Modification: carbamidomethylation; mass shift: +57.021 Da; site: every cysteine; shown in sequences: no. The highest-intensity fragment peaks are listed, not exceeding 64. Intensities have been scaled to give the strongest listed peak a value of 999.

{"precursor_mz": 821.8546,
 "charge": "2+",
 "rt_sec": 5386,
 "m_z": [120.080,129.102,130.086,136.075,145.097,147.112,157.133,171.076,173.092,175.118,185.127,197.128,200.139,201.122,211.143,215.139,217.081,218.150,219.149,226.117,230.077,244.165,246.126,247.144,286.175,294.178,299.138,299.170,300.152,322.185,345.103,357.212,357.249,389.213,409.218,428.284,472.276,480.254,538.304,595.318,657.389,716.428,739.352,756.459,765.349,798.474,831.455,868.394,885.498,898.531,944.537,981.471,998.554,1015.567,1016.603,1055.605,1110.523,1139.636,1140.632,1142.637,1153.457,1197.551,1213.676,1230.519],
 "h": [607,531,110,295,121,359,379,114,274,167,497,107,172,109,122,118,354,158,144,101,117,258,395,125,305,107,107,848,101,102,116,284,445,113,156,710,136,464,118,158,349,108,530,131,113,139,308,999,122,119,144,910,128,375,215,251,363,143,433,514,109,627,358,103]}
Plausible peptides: {"TDNDSEIECVASFR": 0.99}
Formula: C66H103N19O28S | Error: +0.4 ppm | Bond coverage: 10 of 13 | Protein match: Uncharacterized protein (MEDL_53270, A0A8S3UF80) | Position in protein: 141-154 | Observed mass: 1641.695 Da
Fragment ions:
m/z 120.08: immonium F
m/z 175.12: y1
m/z 217.08: b2
m/z 322.19: y2
m/z 345.10: internal DND
m/z 409.22: y3
m/z 480.25: y4
m/z 739.35: y6
m/z 868.39: y7
m/z 981.47: y8
m/z 1110.52: y9
m/z 1197.55: y10
Another precursor seems to contribute: LADTTGGQVNIVDPLK (2+), giving y1 147.11, b2 185.13, b3 300.15, y3 357.25, y4 472.28, y7 798.47, y11 1139.64

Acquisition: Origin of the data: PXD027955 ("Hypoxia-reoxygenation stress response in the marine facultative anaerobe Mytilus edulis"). Sample organism: Mytilus edulis. Recorded for this sample: material: digestive gland mitochondria; extract: phosphoprotein enrichment; treatment: normoxic control. Cleaved with trypsin. Spectra from Q Exactive.